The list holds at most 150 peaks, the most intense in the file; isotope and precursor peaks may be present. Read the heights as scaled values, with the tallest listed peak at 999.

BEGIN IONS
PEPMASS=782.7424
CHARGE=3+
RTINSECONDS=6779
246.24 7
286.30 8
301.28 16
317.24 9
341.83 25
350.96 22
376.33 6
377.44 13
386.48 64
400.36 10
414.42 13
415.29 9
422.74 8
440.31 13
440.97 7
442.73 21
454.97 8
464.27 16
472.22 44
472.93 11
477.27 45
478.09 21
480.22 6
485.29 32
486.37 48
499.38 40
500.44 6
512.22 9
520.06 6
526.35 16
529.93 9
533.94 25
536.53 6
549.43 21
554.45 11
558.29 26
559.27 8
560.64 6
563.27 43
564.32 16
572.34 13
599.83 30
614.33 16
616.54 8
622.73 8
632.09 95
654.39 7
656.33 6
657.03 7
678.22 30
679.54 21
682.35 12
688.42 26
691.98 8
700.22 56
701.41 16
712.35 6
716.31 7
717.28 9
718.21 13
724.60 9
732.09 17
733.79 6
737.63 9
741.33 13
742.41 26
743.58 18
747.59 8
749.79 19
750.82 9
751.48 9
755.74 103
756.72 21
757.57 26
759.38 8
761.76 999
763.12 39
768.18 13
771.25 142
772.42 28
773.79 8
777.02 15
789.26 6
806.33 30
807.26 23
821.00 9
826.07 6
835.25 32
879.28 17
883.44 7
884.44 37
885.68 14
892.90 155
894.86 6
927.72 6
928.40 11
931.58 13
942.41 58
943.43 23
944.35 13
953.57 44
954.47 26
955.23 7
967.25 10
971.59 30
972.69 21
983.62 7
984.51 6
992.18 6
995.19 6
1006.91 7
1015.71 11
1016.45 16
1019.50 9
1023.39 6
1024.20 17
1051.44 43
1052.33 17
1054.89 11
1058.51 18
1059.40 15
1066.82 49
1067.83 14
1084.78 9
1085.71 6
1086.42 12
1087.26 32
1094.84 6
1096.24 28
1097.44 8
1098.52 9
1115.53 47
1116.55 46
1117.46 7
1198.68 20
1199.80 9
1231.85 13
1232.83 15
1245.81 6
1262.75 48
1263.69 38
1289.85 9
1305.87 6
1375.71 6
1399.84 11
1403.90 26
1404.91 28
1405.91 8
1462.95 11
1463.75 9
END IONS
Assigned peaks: 472.22 y8^2+, 485.29 b3, 558.29 y10^2+, 563.27 y5, 564.32 y5 iso1, 632.09 y11^2+, 678.22 y6, 688.42 y12^2+, 700.22 b5, 701.41 b5 iso1, 761.76 b13-18^2+, 771.25 b13^2+ or b6, 806.33 y7, 884.44 b7, 892.90 b15^2+, 953.57 b8-18, 971.59 b8, 972.69 b8 iso1, 1115.53 y10, 1403.90 b12, 1404.91 b12 iso1
Proposed sequence: [+229.1629]-AIASQALSIFGDHQDVM[+15.9949]AAR, probability 0.99
Modifications: a TMT 6/10/11-plex tag on the N-terminus and oxidation on M17; Molecular formula: C98[13C]4H165N28[15N]O32S; Mass error: +2.3 ppm; Intensity explained: 49%; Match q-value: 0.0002; Order not shown by the fragments: A1-A3, S4-Q5, A6-L7, G11-D12, V16-R20

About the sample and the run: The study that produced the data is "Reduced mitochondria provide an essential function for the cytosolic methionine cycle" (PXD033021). The sample was sourced from Paratrimastix pyriformis. Experimental condition: material: cells; tmt channels: differential centrifugation subcellular fractions (LOPIT). The peptides result from digestion with trypsin. Instrument = Orbitrap Fusion; fragmentation = CID. Fragments were measured at unit resolution, so match them within 0.5 m/z.